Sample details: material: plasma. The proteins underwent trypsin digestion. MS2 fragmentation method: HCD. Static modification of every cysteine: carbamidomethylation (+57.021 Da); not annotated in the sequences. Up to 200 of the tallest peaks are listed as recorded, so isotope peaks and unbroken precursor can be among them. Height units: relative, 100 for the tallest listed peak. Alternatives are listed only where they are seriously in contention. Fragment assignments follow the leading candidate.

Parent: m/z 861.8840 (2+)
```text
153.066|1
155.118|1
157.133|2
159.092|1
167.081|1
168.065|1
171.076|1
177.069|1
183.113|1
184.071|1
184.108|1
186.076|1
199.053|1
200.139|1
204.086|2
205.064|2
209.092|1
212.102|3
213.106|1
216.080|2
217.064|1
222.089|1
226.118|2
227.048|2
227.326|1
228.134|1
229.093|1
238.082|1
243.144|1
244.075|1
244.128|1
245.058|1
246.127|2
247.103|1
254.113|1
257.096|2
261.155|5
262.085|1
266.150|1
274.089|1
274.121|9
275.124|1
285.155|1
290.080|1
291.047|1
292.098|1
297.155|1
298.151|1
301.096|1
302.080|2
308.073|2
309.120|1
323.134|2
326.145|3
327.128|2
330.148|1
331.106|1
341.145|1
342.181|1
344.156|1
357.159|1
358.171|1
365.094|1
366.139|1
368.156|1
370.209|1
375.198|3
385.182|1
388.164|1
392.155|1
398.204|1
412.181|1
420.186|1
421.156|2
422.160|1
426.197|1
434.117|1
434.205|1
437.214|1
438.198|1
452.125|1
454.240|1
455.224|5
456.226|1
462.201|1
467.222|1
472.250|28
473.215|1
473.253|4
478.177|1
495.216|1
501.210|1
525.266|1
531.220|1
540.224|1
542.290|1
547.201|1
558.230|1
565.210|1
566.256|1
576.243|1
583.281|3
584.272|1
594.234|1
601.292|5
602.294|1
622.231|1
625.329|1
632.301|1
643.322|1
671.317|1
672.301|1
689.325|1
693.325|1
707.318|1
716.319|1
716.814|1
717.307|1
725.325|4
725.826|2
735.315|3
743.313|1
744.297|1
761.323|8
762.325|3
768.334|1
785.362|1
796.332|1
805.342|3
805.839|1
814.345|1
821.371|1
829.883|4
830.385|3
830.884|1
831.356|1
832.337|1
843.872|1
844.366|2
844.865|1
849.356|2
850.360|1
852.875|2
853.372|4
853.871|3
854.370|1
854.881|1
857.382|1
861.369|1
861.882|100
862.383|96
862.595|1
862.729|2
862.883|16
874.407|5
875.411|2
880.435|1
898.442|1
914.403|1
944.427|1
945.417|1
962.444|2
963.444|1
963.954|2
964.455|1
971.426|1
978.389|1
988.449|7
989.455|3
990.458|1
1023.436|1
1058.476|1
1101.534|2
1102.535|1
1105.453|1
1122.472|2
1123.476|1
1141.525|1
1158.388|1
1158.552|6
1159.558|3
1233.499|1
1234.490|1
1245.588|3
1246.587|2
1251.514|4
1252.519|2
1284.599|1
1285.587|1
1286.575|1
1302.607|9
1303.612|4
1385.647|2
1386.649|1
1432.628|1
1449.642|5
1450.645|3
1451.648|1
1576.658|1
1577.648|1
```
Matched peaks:
261.155  y2 +NK
375.198  y3 +N
472.250  y4 +P
601.292  y5 +E
761.323  y6 +C
874.407  y7 +L
988.449  y8 +N
1101.534  y9 +L
1158.552  y10 +G
1245.588  y11 +S
1302.607  y12 +G
1449.642  y13 +M[Oxidation]
725.325  y13++
805.342  y14++ +C
274.121  b2 +LC
421.156  b3 +M[Oxidation]
478.177  b4 +G
565.210  b5 +S
622.231  b6 +G
735.315  b7 +L
849.356  b8 +N
962.444  b9 +L
1122.472  b10 +C
1251.514  b11 +E
1576.658  b14 +PNN
243.144  y2-H2O
244.128  y2-NH3
358.171  y3-NH3
454.240  y4-H2O
455.224  y4-NH3
583.281  y5-H2O
584.272  y5-NH3
743.313  y6-H2O
744.297  y6-NH3
857.382  y7-NH3
971.426  y8-NH3
1141.525  y10-NH3
1284.599  y12-H2O
1285.587  y12-NH3
1385.647  y13-CH4SO
1432.628  y13-NH3
693.325  y13-CH4SO++
716.319  y13-H2O++
716.814  y13-NH3++
796.332  y14-H2O++
357.159  b3-CH4SO
501.210  b5-CH4SO
547.201  b5-H2O
558.230  b6-CH4SO
671.317  b7-CH4SO
717.307  b7-H2O
785.362  b8-CH4SO
832.337  b8-NH3
898.442  b9-CH4SO
944.427  b9-H2O
945.417  b9-NH3
1058.476  b10-CH4SO
1105.453  b10-NH3
1233.499  b11-H2O
1234.490  b11-NH3
246.127  a2
594.234  a6
707.318  a7
829.883  p-CH4SO++
852.875  p-H2O++
853.372  p-NH3++
861.882  p++
177.069  internal M[Oxidation]G-CO
184.108  internal PN-CO
200.139  internal LN-CO
205.064  internal M[Oxidation]G
212.102  internal PN
228.134  internal LN
229.093  internal NN
262.085  internal CE-CO
285.155  internal GLN
290.080  internal CE
292.098  internal M[Oxidation]GS
308.073  internal CM[Oxidation]
323.134  internal EPN-H2O
326.145  internal PNN
341.145  internal EPN
365.094  internal CM[Oxidation]G
388.164  internal NLC
452.125  internal CM[Oxidation]GS
213.106  internal PN isotope
275.124  b2 isotope
422.160  b3 isotope
456.226  y4-NH3 isotope
473.253  y4 isotope
602.294  y5 isotope
725.826  y13++ isotope
762.325  y6 isotope
805.839  y14++ isotope
830.385  p-CH4SO++ isotope
830.884  p-CH4SO++ 2nd isotope
850.360  b8 isotope
853.871  p-NH3++ isotope
854.370  p-NH3++ 2nd isotope
862.383  p++ isotope
862.883  p++ 2nd isotope
875.411  y7 isotope
963.444  b9 isotope
964.455  b9 2nd isotope
989.455  y8 isotope
990.458  y8 2nd isotope
1102.535  y9 isotope
1123.476  b10 isotope
1159.558  y10 isotope
1246.587  y11 isotope
1252.519  b11 isotope
1303.612  y12 isotope
1386.649  y13-CH4SO isotope
1450.645  y13 isotope
1451.648  y13 2nd isotope
1577.648  b14 isotope
Peptide: LCM[Oxidation]GSGLNLCEPNNK, 99%
Formula: C68H115N21O25S3
Monoisotopic mass: 1721.7535 Da
Backbone bonds with an ion: 14 of 14
Measured neutral mass: 1721.753 Da